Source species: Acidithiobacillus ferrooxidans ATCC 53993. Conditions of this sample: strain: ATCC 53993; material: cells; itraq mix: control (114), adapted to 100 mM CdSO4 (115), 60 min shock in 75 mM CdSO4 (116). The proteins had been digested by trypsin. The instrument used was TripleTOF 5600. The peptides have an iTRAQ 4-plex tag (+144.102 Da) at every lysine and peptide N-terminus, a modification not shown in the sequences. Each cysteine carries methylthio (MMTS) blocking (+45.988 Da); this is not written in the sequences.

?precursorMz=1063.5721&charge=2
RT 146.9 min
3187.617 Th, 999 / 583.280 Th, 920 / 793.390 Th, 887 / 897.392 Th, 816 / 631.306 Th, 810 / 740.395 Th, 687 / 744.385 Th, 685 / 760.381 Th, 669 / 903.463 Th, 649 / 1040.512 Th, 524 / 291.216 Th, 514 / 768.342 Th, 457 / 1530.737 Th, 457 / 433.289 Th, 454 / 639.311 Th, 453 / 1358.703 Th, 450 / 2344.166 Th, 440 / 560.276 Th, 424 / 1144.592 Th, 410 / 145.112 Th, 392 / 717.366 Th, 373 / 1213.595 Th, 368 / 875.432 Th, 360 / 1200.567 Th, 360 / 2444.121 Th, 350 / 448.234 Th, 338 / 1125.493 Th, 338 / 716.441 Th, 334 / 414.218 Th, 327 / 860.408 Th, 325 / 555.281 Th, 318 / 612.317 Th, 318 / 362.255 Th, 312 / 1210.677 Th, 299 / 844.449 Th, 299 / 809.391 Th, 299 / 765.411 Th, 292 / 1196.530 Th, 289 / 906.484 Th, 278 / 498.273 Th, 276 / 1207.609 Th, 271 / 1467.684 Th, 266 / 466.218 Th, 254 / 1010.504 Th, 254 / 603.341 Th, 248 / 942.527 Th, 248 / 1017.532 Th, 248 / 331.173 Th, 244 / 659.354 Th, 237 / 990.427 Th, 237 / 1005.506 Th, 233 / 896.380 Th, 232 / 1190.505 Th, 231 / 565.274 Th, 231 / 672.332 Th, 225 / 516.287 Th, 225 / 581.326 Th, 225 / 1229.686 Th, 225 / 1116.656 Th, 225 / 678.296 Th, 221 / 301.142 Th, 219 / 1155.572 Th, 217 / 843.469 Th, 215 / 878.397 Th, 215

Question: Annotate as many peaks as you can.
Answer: y1 +K 291.216, y2 +A 362.255, y3 +A 433.289, y10 1116.656, b4 639.311, b5 +E 768.342, b6 +E 897.392, b8 +ID 1125.493, b9 +A 1196.530, b12 +TIG 1467.684

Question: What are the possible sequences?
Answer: YTTEEEIDATIGLIAAK - confident, 99%

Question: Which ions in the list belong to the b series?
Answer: b4, b5, b6, b8, b9 and b12.

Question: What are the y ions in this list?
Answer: y1, y2, y3 and y10.

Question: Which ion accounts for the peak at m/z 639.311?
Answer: m/z 639.311, ion b4, the first 4 residues (YTTE), charge 1+.

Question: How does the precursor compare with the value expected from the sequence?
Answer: Error -4.8 ppm vs. calculated m/z 1063.5772.